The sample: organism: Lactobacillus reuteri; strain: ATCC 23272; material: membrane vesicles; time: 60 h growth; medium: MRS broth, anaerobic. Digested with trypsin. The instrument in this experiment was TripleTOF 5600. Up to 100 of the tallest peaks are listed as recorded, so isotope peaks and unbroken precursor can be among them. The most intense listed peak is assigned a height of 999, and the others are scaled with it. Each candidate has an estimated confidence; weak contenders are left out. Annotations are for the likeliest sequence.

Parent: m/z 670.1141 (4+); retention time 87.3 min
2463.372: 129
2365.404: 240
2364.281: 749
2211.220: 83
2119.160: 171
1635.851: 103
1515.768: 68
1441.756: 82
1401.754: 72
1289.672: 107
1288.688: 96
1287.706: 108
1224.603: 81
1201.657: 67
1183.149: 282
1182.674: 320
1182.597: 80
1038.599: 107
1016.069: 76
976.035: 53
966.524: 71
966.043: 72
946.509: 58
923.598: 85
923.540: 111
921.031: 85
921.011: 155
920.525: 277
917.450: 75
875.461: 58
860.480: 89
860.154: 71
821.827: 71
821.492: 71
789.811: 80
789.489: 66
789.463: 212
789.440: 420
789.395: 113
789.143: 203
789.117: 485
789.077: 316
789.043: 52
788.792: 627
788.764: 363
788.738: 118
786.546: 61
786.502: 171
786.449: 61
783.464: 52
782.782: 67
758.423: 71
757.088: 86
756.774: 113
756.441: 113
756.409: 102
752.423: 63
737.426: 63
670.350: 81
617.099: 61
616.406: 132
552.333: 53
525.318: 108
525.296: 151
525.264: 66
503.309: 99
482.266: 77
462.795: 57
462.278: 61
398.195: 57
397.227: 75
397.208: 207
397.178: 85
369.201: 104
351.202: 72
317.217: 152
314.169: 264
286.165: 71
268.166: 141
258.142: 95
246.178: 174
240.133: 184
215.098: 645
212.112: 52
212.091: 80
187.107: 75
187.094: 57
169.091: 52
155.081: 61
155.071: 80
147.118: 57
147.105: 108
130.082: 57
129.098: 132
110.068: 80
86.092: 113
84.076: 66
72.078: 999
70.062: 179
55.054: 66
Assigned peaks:
70.06	Imm-P
72.08	Imm-V
110.07	Imm-H
130.08	y1-NH3
147.12	y1
155.08	int PG
187.11	a2
215.10	b2
240.13	int EK-H2O
246.18	y2
258.14	int EK
268.17	int PGI
286.17	a3
314.17	b3
317.22	y3
397.21	int PGIE
462.28	y9++
503.31	y5
525.30	b10++
616.41	y6
737.43	y20+++
756.41	y21+++
758.42	y14++
786.50	y8
788.76	y22+++
860.15	y24+++
860.48	y24+++ iso1
920.53	y17++
921.01	y17++ iso1
921.03	y17++ iso1
923.54	y9
946.51	b17++
976.04	y18-NH3++
1038.60	y10
1182.67	y22++
1201.66	y11
1288.69	y12
1289.67	y24++
1401.75	y13
1515.77	y14
2364.28	y22
2463.37	y23
Sequence: VDVPGIEKPNINLSYDHGILSVAVK - near certain, 99%
Modified residues: none | Chemical formula: C121H197N31O37 | Error: -8.0 ppm | Share of listed intensity explained: 52% | Protein's organism: Lacticaseibacillus casei | Order not shown by the fragments: I6-K8, P9-N10, G18-I19, S21-V22